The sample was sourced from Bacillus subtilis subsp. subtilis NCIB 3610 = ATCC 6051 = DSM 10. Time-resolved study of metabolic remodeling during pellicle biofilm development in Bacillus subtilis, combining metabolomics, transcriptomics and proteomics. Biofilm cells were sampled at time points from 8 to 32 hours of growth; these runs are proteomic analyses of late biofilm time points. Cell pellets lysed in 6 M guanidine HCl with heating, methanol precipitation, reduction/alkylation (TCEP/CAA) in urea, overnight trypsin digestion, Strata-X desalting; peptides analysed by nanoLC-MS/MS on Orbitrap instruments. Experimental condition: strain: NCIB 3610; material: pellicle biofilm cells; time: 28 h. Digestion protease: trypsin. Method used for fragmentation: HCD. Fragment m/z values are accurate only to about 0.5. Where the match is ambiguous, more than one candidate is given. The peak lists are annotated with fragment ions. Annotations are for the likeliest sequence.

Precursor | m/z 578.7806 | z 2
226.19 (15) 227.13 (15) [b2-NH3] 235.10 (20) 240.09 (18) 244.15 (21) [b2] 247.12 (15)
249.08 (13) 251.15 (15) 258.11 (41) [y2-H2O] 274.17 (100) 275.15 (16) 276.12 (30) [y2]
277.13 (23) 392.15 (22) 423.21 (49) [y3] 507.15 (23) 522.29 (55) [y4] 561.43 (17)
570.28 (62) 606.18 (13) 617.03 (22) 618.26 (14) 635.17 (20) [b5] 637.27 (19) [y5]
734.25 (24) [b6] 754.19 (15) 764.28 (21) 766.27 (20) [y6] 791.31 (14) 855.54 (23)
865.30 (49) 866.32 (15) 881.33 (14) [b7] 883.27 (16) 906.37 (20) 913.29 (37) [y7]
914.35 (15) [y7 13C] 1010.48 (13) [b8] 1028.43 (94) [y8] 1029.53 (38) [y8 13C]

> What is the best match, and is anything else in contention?
KDFEDVFEK (near certain)

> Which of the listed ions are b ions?
b2, b5, b6, b7 and b8.

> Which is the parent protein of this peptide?
Glutamyl-tRNA(Gln) amidotransferase subunit A (gatA, O06491), residues 387 to 395.